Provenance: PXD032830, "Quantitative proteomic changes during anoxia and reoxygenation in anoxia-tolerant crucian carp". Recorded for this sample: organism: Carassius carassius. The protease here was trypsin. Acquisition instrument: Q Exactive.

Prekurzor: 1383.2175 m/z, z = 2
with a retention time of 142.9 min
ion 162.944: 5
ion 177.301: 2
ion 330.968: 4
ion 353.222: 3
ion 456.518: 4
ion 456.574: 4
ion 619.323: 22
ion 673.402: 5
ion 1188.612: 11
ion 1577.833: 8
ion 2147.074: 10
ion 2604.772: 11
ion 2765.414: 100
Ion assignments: y13 = 1577.833, y19 = 2147.074, b5 = 619.323, b11 = 1188.612, parent = 2765.414
Peptide: SLRFDGALNVDLTEFQTNLVPYPR (60%)
Neutral mass: 2764.420 Da